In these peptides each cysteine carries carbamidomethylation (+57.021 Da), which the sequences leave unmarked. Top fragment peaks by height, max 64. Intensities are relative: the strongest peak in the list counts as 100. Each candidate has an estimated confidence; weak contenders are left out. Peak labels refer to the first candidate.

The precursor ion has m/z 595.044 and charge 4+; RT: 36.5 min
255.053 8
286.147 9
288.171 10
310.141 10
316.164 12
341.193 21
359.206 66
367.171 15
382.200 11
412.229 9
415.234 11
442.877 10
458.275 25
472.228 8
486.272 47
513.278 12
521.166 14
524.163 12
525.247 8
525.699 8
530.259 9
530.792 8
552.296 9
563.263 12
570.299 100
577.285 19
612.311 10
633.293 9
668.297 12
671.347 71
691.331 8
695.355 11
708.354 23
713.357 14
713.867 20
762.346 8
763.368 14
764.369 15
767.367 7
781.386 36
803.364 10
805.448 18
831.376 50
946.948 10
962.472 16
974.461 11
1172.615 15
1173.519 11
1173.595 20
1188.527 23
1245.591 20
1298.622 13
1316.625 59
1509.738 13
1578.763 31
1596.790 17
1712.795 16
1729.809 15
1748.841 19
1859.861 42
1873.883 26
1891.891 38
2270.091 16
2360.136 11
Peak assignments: int(VS[Dehydrated]F) (316.164), y3 (341.193), int(GTAH) (367.171), y4 (412.229), int(VS[Dehydrated]FV) (415.234), a5 (458.275), b5 (486.272), y5 (513.278), y6-H2O (552.296), int(HYVY) (563.263), y6 (570.299), b12(2+) (577.285), b7-H2O (612.311), y7 (671.347), b14(2+) (708.354), y20(3+) (713.357), y8-H2O (781.386), y9 (962.472), b19-H2O(2+) (974.461), b13-H2O (1298.622), b13 (1316.625), b15 (1578.763), y18-H2O (1873.883), y18 (1891.891)
Match: AVS[Dehydrated]FVGSSDIAHYVYQTGTAHGK
Certainty: 0.65
Not ruled out: AVSFVGS[Dehydrated]SDIAHYVYQTGTAHGK (prob. 0.10)
Observed mass: 2376.147 Da

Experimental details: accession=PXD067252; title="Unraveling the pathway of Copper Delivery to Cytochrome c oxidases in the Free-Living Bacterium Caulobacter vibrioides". Sampled organism(s): Caulobacter vibrioides NA1000. The sample: strain: NA1000; material: whole cells. Protease: trypsin. The experiment used timsTOF Pro as its mass spectrometer.